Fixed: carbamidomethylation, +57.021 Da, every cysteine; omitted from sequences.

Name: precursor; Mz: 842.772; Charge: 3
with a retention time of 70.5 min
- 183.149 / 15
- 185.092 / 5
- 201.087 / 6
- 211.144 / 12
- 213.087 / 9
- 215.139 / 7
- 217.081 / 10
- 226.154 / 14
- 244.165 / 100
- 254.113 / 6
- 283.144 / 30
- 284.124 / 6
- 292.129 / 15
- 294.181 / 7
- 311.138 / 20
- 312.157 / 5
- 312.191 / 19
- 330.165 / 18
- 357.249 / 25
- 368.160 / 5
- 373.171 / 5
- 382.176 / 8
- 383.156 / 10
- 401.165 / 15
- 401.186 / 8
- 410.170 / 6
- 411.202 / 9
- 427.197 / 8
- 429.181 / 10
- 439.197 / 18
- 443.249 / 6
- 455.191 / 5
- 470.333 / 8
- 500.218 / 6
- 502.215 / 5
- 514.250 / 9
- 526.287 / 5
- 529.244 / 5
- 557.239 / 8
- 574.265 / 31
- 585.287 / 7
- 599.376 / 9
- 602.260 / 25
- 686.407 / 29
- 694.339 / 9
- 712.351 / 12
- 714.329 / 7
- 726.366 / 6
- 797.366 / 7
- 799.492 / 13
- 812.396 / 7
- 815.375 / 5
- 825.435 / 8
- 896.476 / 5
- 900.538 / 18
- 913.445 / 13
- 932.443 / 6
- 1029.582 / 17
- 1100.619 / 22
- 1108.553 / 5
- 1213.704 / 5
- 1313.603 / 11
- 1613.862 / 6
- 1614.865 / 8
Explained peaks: [(244.17, "y2 +PK"), (357.25, "y3 +L"), (470.33, "y4 +L"), (599.38, "y5 +E"), (686.41, "y6 +S"), (799.49, "y7 +L"), (900.54, "y8 +T"), (1029.58, "y9 +E"), (1100.62, "y10 +A"), (1213.70, "y11 +I"), (1613.86, "y15"), (311.14, "b2 +FY"), (382.18, "b3 +A"), (439.20, "b4 +G"), (602.26, "b5 +Y"), (812.40, "b7 +PI"), (913.45, "b8 +T"), (1313.60, "b12"), (226.15, "y2-H2O"), (283.14, "a2"), (411.20, "a4"), (574.27, "a5"), (183.15, "internal-PI-CO"), (185.09, "internal-PS"), (201.09, "internal-AE"), (211.14, "internal-PI"), (215.14, "internal-IT"), (217.08, "internal-SE"), (292.13, "internal-YAG"), (294.18, "internal-PIT-H2O"), (312.16, "internal-SEI-H2O"), (312.19, "internal-PIT"), (330.17, "internal-SEI"), (373.17, "internal-TPSS"), (401.17, "internal-PSSE"), (443.25, "internal-LSEL"), (455.19, "internal-YAGY"), (514.25, "internal-PSSEI"), (585.29, "internal-PSSEIA"), (1614.87, "y15 13C")]
Call: FYAGYPITPSSEIAETLSELLPK (0.99)
Molecular formula: C118H180N24O37 | Calculated monoisotopic mass: 2525.2941 Da | Explained intensity: 78% | Bond coverage: 16 of 22 | Protein match: OorA subunit of 2-oxoglutarate:acceptor oxidoreductase (COPRO5265_1079, B5Y9E3) | Position in protein: 22-44 | Organism: Coprothermobacter proteolyticus | Order not fixed by the main ion series: F1-Y2, P6-I7, P9-E12, P22-K23

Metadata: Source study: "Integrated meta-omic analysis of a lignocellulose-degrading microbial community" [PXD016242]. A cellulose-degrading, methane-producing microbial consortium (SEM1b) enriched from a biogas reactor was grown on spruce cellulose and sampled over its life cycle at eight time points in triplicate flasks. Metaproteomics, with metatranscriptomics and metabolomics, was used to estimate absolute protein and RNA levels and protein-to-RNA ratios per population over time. Sample details: organism: SEM1b microbial consortium (Ruminiclostridium thermocellum, Coprothermobacter proteolyticus, Methanothermobacter thermautotrophicus and others); material: cells from culture; medium: spruce cellulose medium; time: 13 h. Peptides were generated by digestion with trypsin. How were the spectra acquired? On Q Exactive, using HCD.